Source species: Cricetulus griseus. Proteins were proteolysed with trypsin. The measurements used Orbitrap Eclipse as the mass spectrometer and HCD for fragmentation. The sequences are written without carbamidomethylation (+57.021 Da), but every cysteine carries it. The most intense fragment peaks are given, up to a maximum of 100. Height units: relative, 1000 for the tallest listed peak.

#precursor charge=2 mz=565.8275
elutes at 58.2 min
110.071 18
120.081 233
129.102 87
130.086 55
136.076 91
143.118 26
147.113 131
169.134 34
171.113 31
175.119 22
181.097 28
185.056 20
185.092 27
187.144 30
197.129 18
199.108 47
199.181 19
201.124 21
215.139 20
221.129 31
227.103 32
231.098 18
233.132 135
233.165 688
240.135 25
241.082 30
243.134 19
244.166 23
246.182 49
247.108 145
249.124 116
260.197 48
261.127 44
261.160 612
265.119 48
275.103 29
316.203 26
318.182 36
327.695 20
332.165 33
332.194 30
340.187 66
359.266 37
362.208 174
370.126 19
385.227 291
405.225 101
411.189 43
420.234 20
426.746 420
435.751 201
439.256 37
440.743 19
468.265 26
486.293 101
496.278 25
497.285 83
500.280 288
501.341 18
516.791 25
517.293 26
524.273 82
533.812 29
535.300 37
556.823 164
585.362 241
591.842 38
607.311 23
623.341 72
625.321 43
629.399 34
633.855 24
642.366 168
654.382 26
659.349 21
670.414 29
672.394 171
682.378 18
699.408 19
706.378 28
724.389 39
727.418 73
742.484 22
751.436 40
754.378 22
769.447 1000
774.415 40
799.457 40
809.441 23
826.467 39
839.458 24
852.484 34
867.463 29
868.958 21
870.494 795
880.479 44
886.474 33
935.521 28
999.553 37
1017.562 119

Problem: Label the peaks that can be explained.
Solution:
147.11  y1 +K
246.18  y2 +V
359.27  y3 +I
585.36  y5 +PE
672.39  y6 +S
769.45  y7 +P
385.23  y7++
870.49  y8 +T
435.75  y8++
1017.56  y9 +F
261.16  b2 +IF
362.21  b3 +T
129.10  y1-H2O
130.09  y1-NH3
654.38  y6-H2O
327.70  y6-H2O++
751.44  y7-H2O
852.48  y8-H2O
426.75  y8-H2O++
999.55  y9-H2O
500.28  y9-H2O++
754.38  b7-H2O
867.46  b8-H2O
233.17  a2
556.82  p-H2O++
171.11  int. TP-CO
181.10  int. TP-H2O
185.09  int. PS
199.11  int. TP
215.14  int. EI-CO
221.13  int. FT-CO
227.10  int. PE
243.13  int. EI
249.12  int. FT
340.19  int. PEI
411.19  int. PSPE
439.26  int. PEIV
524.27  int. PSPEI
623.34  int. PSPEIV
120.08  imm. F

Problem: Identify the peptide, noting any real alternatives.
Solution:
  IFTPSPEIVK [confident]

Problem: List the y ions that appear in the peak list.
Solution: y1, y2, y3, y5, y6, y7, y8 and y9.

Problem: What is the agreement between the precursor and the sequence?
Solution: The calculated m/z is 565.8264, so the error is +1.9 ppm.

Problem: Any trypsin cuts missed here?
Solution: None present.

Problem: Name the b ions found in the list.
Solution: b2 and b3.